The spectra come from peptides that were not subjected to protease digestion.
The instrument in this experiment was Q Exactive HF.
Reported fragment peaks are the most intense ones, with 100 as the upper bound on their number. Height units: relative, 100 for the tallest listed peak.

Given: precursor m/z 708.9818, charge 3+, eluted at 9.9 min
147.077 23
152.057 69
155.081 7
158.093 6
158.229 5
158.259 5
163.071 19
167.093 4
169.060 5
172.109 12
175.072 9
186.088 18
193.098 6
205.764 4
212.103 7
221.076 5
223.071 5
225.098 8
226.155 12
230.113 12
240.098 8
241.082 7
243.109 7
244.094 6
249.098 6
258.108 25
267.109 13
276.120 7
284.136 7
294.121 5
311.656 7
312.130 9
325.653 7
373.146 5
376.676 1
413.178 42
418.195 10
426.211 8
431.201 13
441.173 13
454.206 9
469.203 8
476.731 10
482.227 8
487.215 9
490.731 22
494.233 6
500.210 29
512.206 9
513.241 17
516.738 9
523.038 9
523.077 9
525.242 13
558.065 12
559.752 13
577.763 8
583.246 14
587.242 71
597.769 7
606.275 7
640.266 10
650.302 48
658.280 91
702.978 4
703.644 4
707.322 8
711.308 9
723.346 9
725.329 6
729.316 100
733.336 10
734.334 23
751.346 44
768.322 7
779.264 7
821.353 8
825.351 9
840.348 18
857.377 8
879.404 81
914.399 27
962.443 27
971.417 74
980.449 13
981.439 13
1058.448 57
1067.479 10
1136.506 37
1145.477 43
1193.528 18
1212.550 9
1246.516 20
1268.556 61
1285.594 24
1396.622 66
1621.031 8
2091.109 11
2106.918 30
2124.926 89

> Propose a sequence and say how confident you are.
  (pyro)-QSGTRHTQTSSGGQAASSHEQ | 0.99

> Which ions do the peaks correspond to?
- y1, 147.077
- y2, 276.120
- y3, 413.178
- y4, 500.210
- y5, 587.242
- y5^2+, 294.121
- y6, 658.280
- y7, 729.316
- y8, 857.377
- y9, 914.399
- y10, 971.417
- y11, 1058.448
- y12, 1145.477
- y13, 1246.516
- b5, 513.241
- b6, 650.302
- b6^2+, 325.653
- b7, 751.346
- b8, 879.404
- b9, 980.449
- b9^2+, 490.731
- b10, 1067.479
- b11^2+, 577.763
- b12^2+, 606.275
- b13, 1268.556
- b14, 1396.622
- b15^2+, 734.334
- y2-H2O, 258.108
- y6-H2O, 640.266
- y7-H2O, 711.308
- y8-NH3, 840.348
- b7-H2O, 733.336
- b8-H2O^2+, 431.201
- b9-H2O, 962.443
- b10-H2O^2+, 525.242
- b11-H2O, 1136.506
- b12-H2O, 1193.528
- b12-NH3^2+, 597.769
- b15-H2O^2+, 725.329
- prec-H2O^3+, 702.978
- prec, 2124.926
- internal-GQ-CO, 158.093
- internal-SS, 175.072
- internal-GQ, 186.088
- internal-TQ-H2O, 212.103
- internal-SH, 225.098
- internal-TQ, 230.113
- internal-GGQ, 243.109
- internal-HE-H2O, 249.098
- internal-HE, 267.109
- internal-SSH, 312.130
- internal-TQTS, 418.195
- internal-SSHE, 441.173